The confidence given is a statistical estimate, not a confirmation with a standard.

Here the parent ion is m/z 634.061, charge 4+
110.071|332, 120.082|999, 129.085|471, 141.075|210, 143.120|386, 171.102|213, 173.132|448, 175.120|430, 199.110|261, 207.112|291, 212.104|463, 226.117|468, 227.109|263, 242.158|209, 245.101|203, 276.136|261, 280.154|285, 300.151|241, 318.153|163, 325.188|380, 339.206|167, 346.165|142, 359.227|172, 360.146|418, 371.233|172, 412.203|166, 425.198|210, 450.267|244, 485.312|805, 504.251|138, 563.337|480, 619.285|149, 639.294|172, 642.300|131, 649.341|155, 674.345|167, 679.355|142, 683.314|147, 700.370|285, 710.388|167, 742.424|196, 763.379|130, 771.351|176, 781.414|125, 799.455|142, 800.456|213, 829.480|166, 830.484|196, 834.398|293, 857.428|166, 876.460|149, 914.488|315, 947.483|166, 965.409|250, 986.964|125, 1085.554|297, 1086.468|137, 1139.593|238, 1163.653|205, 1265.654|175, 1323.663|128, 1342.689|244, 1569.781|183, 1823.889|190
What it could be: {"FSTVAGEQGSPDTWRDVHGFALR": "strong"}
Molecular formula: C112H165N33O35
Monoisotopic mass: 2532.2146 Da
Intensity explained: 24%
Bonds covered: 7 of 22
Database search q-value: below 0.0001
Source protein: Catalase (Cgl0255, Q8NTQ1)
Protein's organism: Corynebacterium glutamicum
Neutral mass: 2532.215 Da
Order not shown by the fragments: F1-Q8, G9-S10, P11-D12, T13-R15, V17-H18, G19-L22
Annotated peaks:
120.082,imm. F
563.337,y5
175.120,y1
110.071,imm. H
914.488,y8
207.112,a2
276.136,internal-GFA
1823.889,y16-H2O
1569.781,y13
857.428,y15(2+)
679.355,y11(2+)
799.455,y7

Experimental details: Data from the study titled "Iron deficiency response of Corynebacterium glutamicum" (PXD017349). Species: Corynebacterium glutamicum ATCC 13032. Sample details: strain: ATCC 13032; genotype: wild type; material: cells; medium: glucose minimal medium; time: late exponential phase; treatment: regular iron; dose: 36 µM iron. Enzyme used for proteolysis: trypsin. Note that the instrument was TripleTOF 6600.